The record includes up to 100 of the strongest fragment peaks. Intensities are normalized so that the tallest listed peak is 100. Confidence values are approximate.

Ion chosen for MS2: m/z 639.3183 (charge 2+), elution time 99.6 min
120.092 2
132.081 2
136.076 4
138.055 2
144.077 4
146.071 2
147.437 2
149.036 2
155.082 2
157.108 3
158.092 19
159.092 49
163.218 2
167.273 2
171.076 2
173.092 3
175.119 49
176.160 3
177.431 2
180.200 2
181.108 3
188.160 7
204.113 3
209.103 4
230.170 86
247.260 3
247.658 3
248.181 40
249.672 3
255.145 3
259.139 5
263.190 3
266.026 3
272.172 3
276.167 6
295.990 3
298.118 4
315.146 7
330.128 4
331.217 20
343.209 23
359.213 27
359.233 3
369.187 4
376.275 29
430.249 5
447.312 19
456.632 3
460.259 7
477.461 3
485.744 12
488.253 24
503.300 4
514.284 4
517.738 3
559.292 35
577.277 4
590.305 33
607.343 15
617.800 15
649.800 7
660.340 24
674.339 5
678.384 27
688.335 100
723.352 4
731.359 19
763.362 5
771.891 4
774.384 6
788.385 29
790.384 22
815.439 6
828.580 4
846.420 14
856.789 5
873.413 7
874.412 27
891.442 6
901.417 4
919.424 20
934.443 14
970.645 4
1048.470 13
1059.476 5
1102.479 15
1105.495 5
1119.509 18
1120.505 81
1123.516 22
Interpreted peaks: y1-H2O at 157.108, y1-NH3 at 158.092, W immonium at 159.092, y1 at 175.119, whole tag at 230.170, y2-NH3 at 259.139, y2 at 276.167, EAE internal at 330.128, a1 at 331.217, b1 at 359.213, a2 at 460.259, b2 at 488.253, b3 at 559.292, y4 at 590.305, a4 at 660.340, b4 at 688.335, y6 at 790.384, a5 at 846.420, b5 at 874.412, y7-H2O at 901.417, y7 at 919.424
Candidate peptides:
#1 [TMT6plex]-EEAEWQTR (almost certain)
Chemical formula: C52[13C]4H85N14[15N]O19 | Calculated monoisotopic mass: 1276.6251 Da | Matched intensity: 49% | Cleavages seen: 7 of 7 | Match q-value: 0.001 | Organism: Homo sapiens | Neutral mass: 1276.622 Da

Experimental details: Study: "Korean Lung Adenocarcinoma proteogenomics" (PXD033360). organism=Homo sapiens. Sample conditions: material: lung tissue; clinical group: never-smoker lung adenocarcinoma without EGFR or ALK alteration; extract: tryptic peptides, high-pH reversed-phase fraction, global proteome; fraction: 23. Peptides were generated by digestion with trypsin. The mass spectrometer used was Q Exactive, with HCD as the fragmentation method.